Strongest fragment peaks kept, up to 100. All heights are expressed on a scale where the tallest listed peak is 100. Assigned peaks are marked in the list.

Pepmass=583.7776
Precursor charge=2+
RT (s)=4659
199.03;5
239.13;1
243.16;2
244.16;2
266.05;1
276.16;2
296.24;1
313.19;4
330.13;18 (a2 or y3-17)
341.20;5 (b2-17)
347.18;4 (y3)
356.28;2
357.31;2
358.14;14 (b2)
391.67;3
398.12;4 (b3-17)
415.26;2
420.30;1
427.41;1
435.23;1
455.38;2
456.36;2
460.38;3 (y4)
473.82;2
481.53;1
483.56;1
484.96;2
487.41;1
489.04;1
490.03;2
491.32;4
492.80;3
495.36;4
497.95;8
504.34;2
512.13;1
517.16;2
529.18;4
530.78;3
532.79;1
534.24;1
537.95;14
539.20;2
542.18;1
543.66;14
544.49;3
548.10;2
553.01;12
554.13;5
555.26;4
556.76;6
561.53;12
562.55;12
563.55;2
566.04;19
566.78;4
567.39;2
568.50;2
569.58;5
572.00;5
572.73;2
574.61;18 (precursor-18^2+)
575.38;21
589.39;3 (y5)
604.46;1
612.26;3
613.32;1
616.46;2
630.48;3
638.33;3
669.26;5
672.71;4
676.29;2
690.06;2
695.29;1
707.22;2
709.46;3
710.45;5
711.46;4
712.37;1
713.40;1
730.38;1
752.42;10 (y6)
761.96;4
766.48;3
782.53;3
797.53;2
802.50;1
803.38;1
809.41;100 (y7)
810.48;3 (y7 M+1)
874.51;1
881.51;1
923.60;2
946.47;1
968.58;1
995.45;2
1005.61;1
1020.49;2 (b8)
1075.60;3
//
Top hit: [+57.0215]-NWGYELAEK
Estimated confidence: 65%
Also possible: none close

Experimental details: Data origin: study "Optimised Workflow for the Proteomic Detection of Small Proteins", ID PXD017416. Derived from Bacillus subtilis subsp. subtilis str. 168. Sample details: strain: 168 trp+; material: cells; extract: Lys-C digest; method: LTQ Orbitrap Elite, CID. Fragmentation mode: CID. Fragment m/z values are accurate only to about 0.5.